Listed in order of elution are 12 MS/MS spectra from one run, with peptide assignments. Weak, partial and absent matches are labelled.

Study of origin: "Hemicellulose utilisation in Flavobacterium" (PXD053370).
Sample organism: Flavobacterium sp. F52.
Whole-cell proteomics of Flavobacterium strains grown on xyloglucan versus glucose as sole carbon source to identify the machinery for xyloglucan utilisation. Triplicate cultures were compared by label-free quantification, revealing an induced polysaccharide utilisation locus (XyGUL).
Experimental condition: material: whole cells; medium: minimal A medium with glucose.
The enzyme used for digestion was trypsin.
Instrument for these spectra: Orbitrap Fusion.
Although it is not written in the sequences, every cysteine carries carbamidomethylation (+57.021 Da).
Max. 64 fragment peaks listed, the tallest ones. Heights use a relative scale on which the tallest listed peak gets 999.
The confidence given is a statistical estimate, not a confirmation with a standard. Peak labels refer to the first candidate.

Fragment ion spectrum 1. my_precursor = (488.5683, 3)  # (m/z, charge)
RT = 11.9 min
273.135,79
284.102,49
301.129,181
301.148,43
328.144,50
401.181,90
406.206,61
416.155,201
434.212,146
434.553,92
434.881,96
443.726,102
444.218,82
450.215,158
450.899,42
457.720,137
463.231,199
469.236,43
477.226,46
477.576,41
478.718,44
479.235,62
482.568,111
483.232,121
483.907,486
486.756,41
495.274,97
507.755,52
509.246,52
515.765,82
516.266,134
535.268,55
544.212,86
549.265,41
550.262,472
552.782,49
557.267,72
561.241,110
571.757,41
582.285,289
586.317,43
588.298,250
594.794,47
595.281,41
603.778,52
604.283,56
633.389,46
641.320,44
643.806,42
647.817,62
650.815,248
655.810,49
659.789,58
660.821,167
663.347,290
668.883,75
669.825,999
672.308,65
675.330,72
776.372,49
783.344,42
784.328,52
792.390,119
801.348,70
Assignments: 406.21 y3 +MQK; 463.23 y4 +G; 550.26 y5 +S; 663.35 y6 +L; 792.39 y7 +E; 582.29 y10++ +DQK; 650.82 y11++ +H; 434.21 y11+++; 301.13 b2 +YH; 416.16 b3 +D; 544.21 b4 +Q; 672.31 b5 +K; 801.35 b6 +E; 401.18 b6++; 457.72 b7++ +L; 515.77 y9-H2O++; 516.27 y9-NH3++; 328.14 b5-NH3++; 783.34 b6-H2O; 784.33 b6-NH3; 273.14 a2; 482.57 precursor-H2O+++; 509.25 HDQK internal
Proposed sequence: YHDQKELSGMQK
Conf.: 0.99
Elemental formula: C62H98N18O21S | Monoisotopic mass: 1462.6875 Da

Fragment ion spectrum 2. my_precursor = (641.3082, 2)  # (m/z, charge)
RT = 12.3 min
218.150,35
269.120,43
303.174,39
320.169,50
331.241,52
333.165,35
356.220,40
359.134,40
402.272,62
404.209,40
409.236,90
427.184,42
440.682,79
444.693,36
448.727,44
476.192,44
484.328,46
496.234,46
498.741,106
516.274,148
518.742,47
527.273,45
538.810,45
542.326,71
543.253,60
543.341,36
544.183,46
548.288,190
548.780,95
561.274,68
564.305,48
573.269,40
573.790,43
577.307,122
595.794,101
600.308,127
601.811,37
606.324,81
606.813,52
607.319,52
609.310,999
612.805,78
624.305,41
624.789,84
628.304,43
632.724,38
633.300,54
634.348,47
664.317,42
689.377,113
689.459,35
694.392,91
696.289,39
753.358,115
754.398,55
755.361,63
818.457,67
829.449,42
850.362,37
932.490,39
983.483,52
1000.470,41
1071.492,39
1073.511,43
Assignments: 218.15 y2 +AK; 402.27 y4 +AL; 606.32 y6 +GM[Oxidation]; 753.36 y7 +M[Oxidation]; 498.74 y9++ +DK; 548.29 y10++ +V; 440.68 b8++; 476.19 b9++ +A; 542.33 y6-CH4SO; 932.49 y9-CH4SO; 1000.47 b10-CH4SO; 609.31 precursor-CH4SO++
Proposed sequence: ADVDKM[Oxidation]GM[Oxidation]ALAK
Conf.: 0.90
Elemental formula: C52H92N14O19S2 | Monoisotopic mass: 1280.6105 Da

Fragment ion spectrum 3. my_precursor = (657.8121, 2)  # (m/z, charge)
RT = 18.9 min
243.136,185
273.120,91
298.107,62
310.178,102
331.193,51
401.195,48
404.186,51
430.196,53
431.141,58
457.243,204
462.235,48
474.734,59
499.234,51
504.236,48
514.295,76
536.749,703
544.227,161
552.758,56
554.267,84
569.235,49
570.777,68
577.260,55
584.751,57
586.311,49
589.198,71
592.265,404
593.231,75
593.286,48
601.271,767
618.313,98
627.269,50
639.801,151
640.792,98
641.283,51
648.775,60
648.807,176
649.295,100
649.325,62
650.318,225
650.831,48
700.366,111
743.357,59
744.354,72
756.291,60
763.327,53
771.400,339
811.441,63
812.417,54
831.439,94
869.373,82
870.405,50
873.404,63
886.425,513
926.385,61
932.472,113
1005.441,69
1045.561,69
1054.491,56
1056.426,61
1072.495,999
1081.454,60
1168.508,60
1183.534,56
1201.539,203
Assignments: no assignments
Proposed sequence: none found

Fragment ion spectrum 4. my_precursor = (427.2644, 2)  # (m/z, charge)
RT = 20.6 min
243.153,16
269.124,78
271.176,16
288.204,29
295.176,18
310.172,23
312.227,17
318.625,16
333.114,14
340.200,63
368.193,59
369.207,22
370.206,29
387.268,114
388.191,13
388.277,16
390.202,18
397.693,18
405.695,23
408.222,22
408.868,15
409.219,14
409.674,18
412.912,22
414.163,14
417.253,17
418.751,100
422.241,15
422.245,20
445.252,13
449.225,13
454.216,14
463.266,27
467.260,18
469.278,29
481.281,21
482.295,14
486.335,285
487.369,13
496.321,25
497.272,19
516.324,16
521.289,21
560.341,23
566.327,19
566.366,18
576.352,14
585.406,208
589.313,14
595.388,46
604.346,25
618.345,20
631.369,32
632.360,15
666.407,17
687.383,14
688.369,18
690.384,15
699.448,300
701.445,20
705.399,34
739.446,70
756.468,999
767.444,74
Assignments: no assignments
Proposed sequence: none found

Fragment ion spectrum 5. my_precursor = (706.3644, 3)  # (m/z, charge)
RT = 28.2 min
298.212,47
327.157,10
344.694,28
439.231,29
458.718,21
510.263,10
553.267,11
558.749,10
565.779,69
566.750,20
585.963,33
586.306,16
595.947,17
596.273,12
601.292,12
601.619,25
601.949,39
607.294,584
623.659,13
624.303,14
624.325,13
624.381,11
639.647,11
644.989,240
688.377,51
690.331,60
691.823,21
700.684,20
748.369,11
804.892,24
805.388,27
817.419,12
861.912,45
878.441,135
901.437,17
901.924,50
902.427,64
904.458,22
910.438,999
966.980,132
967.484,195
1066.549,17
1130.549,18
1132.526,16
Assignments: 688.38 y6; 344.69 y6++; 817.42 y7 +E; 904.46 y8 +S; 1130.55 y10 +PE; 565.78 y10++; 804.89 y14++; 861.91 y15++ +N; 910.44 y16++ +P; 607.29 y16+++; 966.98 y17++ +I; 644.99 y17+++; 298.21 b3 +AII; 624.38 y6-CH4SO; 1066.55 y10-CH4SO; 878.44 y16-CH4SO++; 901.44 y16-H2O++; 901.92 y16-NH3++; 700.68 precursor-NH3+++; 439.23 IPNN internal; 690.33 PNNINH internal; 805.39 y14++ 13C; 902.43 y16-NH3++ 13C; 967.48 y17++ 13C
Proposed sequence: AIIPNNINHPESEPM[Oxidation]IVGR
Conf.: 0.90
Elemental formula: C91H149N27O29S | Monoisotopic mass: 2116.0735 Da

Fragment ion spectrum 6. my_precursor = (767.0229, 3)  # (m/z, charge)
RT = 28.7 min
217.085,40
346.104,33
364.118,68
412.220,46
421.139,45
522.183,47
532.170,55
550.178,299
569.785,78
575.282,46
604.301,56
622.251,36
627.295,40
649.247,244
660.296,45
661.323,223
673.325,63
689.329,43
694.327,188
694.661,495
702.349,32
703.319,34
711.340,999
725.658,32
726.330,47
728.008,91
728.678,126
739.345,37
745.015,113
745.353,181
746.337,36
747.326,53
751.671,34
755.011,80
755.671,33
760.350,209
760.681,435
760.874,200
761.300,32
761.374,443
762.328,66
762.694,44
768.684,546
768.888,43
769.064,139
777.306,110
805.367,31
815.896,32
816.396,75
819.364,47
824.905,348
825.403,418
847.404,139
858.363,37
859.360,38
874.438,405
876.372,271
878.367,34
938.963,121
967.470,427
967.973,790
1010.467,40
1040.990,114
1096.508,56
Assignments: no assignments
Proposed sequence: none found
Seems to contain ions of: DTM[Oxidation]GEVQVPADKYWGAQTER, 3+, precursor 766.35. Ions: 364.12 b3; 421.14 b4; 550.18 b5; 604.30 y5; 649.25 b6; 661.32 y6; 777.31 b7; 847.40 y7; 876.37 b8; 1010.47 y8

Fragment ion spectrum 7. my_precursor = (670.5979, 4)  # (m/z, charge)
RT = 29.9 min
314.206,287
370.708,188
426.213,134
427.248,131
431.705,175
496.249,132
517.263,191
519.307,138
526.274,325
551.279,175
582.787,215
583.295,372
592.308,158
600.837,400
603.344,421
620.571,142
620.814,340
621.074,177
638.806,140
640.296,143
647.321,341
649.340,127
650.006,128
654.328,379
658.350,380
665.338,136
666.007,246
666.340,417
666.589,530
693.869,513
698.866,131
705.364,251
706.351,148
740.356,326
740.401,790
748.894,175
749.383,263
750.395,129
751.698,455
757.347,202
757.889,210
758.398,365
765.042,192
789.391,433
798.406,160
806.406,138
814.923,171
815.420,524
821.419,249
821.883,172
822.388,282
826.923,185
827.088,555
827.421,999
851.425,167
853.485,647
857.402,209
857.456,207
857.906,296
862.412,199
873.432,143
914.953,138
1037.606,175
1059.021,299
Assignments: no assignments
Proposed sequence: unidentified

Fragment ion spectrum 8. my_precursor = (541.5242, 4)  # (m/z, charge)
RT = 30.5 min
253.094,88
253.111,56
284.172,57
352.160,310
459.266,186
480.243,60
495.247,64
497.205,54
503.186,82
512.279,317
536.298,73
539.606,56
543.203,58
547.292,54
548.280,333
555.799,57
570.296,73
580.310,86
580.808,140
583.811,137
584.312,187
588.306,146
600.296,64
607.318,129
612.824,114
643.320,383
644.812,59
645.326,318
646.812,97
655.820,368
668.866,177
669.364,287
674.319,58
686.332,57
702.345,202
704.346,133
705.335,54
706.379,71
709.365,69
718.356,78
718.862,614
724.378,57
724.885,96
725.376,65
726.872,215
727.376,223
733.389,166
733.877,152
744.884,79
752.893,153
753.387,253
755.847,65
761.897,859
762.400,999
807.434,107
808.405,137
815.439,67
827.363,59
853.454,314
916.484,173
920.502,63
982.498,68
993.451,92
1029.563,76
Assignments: no assignments
Proposed sequence: none found
Seems to contain ions of: VGEGIHLTLNENAVR, 3+, precursor 541.29. Ions: 459.27 y4; 588.31 y5; 807.43 b8; 815.44 y7; 916.48 y8; 1029.56 y9

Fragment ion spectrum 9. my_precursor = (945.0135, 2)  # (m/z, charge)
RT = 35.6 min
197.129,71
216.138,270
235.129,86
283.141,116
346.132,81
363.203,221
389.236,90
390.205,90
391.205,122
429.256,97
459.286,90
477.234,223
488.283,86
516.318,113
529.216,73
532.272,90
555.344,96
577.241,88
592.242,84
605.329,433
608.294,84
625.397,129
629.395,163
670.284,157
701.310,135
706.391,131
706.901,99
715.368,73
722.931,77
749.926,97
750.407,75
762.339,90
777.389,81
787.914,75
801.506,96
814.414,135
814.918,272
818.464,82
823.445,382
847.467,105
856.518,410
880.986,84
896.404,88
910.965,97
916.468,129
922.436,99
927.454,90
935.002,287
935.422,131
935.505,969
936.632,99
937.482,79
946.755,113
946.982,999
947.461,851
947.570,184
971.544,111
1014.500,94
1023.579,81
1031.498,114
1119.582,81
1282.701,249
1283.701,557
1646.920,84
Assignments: no assignments
Proposed sequence: unidentified
Seems to contain ions of: EIFSKPDVDGGLIGGAALK, 2+, precursor 944.01. Ions: 390.21 b3; 477.23 b4; 516.32 y6; 605.33 b5; 629.40 y7; 1031.50 b9; 1282.70 y14

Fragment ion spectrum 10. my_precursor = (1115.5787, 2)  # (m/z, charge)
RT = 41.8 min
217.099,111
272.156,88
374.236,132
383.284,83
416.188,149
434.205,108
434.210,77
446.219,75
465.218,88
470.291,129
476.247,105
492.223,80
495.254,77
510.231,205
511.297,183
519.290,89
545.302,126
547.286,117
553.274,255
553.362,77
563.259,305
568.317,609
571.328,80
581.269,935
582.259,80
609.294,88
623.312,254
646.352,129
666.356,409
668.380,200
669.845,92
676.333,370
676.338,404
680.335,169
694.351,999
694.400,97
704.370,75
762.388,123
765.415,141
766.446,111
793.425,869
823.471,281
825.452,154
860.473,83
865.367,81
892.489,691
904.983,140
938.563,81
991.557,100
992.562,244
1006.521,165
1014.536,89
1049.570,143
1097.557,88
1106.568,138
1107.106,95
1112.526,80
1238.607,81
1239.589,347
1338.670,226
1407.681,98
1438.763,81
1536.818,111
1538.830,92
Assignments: no assignments
Proposed sequence: no reliable match
Seems to contain ions of: AFGFSAIVVVGDENGVVGHGLGK, 2+, precursor 1115.08. Ions: 510.23 b5; 511.30 y5; 568.32 y6; 581.27 b6; 793.43 b8; 892.49 b9; 991.56 b10; 1238.61 y13

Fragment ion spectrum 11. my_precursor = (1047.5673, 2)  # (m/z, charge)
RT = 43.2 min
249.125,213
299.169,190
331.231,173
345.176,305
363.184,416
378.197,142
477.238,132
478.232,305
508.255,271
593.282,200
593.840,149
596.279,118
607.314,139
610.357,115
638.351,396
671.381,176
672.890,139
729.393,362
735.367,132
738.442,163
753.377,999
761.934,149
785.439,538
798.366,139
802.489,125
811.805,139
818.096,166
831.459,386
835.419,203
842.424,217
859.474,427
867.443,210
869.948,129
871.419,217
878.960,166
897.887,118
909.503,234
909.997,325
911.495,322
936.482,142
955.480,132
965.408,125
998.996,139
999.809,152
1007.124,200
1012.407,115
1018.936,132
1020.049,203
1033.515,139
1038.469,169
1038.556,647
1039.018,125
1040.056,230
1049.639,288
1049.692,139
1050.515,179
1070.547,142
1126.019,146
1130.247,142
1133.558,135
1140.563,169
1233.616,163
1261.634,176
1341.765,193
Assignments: 363.18 y3 +ESK; 1341.77 y12; 671.38 y12++; 785.44 y14++ +LD; 909.50 y16++ +TF; 378.20 b3 +YLT; 638.35 b5 +FL; 753.38 b6 +D; 345.18 y3-H2O; 735.37 b6-H2O; 610.36 a5; 1038.56 precursor-H2O++; 910.00 y16++ 13C
Proposed sequence: YLTFLDPDGLKLELIESK
Conf.: 0.90
Elemental formula: C98H156N20O30 | Monoisotopic mass: 2093.1296 Da

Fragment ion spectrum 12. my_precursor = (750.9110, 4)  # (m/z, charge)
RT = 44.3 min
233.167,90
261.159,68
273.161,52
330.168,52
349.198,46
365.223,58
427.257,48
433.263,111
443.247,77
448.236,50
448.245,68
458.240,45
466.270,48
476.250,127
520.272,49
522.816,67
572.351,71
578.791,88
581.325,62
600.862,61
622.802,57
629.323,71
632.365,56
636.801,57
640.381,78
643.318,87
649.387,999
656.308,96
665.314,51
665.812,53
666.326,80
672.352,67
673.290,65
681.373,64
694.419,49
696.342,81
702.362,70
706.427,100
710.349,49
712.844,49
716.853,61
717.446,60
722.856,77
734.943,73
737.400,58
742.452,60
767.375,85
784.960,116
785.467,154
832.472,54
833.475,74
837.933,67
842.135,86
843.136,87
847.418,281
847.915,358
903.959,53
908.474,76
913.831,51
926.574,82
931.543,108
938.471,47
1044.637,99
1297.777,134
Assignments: no assignments
Proposed sequence: not identified
Seems to contain ions of: FLSQPFHVAEQFTGIPGVLVDIKDTIK, 4+, precursor 750.66. Ions: 261.16 b2; 476.25 b4; 717.45 y6; 832.47 y7; 931.54 y8; 1044.64 y9; 1297.78 y12